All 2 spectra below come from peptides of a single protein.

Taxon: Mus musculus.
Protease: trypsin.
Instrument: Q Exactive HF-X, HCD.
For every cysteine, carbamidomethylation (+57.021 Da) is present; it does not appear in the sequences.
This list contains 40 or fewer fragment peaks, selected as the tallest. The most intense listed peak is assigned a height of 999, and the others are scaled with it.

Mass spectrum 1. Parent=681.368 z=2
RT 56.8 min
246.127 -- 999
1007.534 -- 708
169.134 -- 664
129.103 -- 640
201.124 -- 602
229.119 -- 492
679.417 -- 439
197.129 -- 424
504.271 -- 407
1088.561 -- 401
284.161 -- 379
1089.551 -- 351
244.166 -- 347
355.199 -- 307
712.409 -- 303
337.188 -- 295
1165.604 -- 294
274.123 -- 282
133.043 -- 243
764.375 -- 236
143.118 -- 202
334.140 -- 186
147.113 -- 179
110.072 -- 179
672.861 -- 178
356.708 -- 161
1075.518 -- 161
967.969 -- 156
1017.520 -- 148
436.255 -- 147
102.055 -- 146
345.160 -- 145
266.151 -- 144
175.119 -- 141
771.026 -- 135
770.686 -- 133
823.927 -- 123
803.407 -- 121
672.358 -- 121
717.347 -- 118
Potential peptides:
#1 PVSAPCAPPLQPK (99%)
Peak assignments: [(129.103, "y1-H2O"), (133.043, "imm C(cam)"), (147.113, "y1"), (169.134, "a2"), (197.129, "b2"), (244.166, "y2"), (266.151, "b3-H2O"), (284.161, "b3"), (337.188, "b4-H2O"), (355.199, "b4"), (436.255, "internal-PPLQ"), (504.271, "y9(2+)"), (672.358, "p-H2O(2+)"), (672.861, "p-H2O(2+) 13C"), (679.417, "y6"), (1007.534, "y9"), (1165.604, "y11")]

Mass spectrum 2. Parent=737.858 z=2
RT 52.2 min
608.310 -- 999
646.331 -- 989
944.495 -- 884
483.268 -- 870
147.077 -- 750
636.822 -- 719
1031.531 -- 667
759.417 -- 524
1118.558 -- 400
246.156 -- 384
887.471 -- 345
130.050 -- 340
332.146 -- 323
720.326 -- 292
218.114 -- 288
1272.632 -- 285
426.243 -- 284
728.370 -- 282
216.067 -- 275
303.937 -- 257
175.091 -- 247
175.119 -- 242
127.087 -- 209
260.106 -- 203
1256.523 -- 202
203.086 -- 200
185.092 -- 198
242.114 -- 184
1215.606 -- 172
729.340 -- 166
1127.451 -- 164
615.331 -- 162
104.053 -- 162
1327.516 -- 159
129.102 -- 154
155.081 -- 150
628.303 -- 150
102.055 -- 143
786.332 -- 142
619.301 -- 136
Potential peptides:
#1 MAGPSSGQIYGPGPR (99%)
Peak assignments: [(104.053, "imm M"), (127.087, "internal-GP-CO"), (155.081, "internal-GP"), (175.091, "a2"), (175.119, "y1"), (185.092, "internal-PS"), (203.086, "b2"), (242.114, "internal-GPS"), (260.106, "b3"), (426.243, "y4"), (483.268, "y5"), (608.310, "y12(2+)"), (628.303, "y13-NH3(2+)"), (636.822, "y13(2+)"), (646.331, "y6"), (729.340, "p-NH3(2+)"), (759.417, "y7"), (887.471, "y8"), (944.495, "y9"), (1031.531, "y10"), (1118.558, "y11"), (1215.606, "y12"), (1272.632, "y13")]

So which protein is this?
Lipoma-preferred partner homolog (Lpp, Q8BFW7).

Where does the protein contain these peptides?
MAGPSSGQIYGPGPR (236-250), PVSAPCAPPLQPK (360-372).

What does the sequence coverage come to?
Sequence coverage is 5% (28 of 613 residues).